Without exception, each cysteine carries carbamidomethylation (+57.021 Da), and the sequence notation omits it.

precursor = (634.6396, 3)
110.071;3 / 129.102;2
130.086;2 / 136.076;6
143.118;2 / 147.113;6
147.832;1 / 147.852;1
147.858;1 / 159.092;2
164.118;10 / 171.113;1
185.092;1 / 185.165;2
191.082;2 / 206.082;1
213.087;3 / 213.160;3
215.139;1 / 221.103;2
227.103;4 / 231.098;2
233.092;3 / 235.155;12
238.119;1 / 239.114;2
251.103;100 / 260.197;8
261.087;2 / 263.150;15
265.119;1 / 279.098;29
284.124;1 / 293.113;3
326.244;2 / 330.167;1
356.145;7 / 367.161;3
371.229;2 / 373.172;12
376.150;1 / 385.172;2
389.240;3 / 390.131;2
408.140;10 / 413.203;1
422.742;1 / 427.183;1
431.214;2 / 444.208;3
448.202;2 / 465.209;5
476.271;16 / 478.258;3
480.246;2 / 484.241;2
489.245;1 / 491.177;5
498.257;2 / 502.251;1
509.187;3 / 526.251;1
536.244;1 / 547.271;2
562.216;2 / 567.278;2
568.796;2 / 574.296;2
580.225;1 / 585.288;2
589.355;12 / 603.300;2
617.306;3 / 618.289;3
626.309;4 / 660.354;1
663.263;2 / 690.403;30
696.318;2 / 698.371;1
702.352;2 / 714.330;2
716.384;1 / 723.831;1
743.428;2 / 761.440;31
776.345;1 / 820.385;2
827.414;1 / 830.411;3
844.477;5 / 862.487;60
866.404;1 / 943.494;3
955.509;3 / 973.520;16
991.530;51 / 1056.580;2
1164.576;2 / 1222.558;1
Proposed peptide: VAWVSHDSTVCLVDADK
ID confidence: 0.90
Modified residues: only the fixed ones | Chemical formula: C82H128N22O28S | Precursor mass error: -1.0 ppm | Intensity explained: 5% | Cleavages seen: 8 of 16 | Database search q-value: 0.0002 | Order taken from the database: V1-A2, W3-V4, S5-H6, D7-V10, D14-D16
Peak identities: imm(H) = 110.071; y1-H2O = 129.102; y1-NH3 = 130.086; a2 = 143.118; y1 = 147.113; imm(W) = 159.092; b2 = 171.113; y4 = 448.202; y5 = 547.271; y6 = 660.354; y13(2+) = 723.831; y7 = 820.385; y15(2+) = 866.404; y11 = 1222.558
Probable co-eluting peptide: DYETATLSEIK, 2+, precursor 635.31. Ions: y2 = 260.197; b2 = 279.098; y3 = 389.240; b3 = 408.140; y4 = 476.271; b4 = 509.187; b5 = 580.225; y5 = 589.355; y6 = 690.403; y7 = 761.440; y8 = 862.487; y9 = 991.530

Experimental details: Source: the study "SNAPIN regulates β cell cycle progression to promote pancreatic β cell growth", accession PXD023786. Organism(s): Mus musculus. Sample conditions: strain: Min6; material: pancreatic beta cell line cells; treatment: anti-Flag pull-down; extract: Flag immunoprecipitation eluate. Cleavage enzyme: trypsin. Fragmentation: HCD; instrument: Orbitrap Fusion Lumos.